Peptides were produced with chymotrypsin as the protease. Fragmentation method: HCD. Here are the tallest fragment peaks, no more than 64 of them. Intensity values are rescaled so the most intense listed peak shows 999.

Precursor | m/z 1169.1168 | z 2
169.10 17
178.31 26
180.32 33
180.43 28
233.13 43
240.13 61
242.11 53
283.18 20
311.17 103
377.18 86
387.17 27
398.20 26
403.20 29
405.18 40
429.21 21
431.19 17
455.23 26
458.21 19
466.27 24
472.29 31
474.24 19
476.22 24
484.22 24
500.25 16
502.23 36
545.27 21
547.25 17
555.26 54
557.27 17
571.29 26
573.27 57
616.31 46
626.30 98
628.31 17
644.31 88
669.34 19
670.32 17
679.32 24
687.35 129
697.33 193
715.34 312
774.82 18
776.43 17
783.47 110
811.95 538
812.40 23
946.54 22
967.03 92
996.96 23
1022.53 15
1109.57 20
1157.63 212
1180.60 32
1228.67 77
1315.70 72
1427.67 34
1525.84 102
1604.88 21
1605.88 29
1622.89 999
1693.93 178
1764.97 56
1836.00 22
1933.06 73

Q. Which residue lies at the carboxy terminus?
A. L/I, that is, leucine or isoleucine.

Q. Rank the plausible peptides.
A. SGPYPAAAPPLSAPNYPTISRPL (99%)

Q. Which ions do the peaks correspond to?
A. 472.29 y4; 783.47 y7 +PTI; 946.54 y8 +Y; 1157.63 y10 +PN; 1228.67 y11 +A; 1315.70 y12 +S; 1525.84 y14 +PL; 1622.89 y15 +P; 811.95 y15++; 1693.93 y16 +A; 1764.97 y17 +A; 1836.00 y18 +A; 1933.06 y19 +P; 967.03 y19++; 242.11 b3 +SGP; 405.18 b4 +Y; 502.23 b5 +P; 573.27 b6 +A; 644.31 b7 +A; 715.34 b8 +A; 812.40 b9 +P; 1022.53 b11 +PL; 1109.57 b12 +S; 1180.60 b13 +A; 1604.88 y15-H2O; 1605.88 y15-NH3; 387.17 b4-H2O; 484.22 b5-H2O; 555.26 b6-H2O; 626.30 b7-H2O; 697.33 b8-H2O; 377.18 a4; 474.24 a5; 545.27 a6; 616.31 a7; 687.35 a8; 169.10 internal PA; 240.13 internal PAA; 311.17 internal PAAA; 403.20 internal YPAA; 429.21 internal PYPA; 466.27 internal PPLSA; 476.22 internal NYPT; 500.25 internal PYPAA; 571.29 internal PYPAAA

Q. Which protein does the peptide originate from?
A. Fibulin-5 (FBLN5, Q9UBX5), residues 89 to 111.

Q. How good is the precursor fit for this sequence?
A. Calculation gives m/z 1169.1155, hence an error of +1.1 ppm.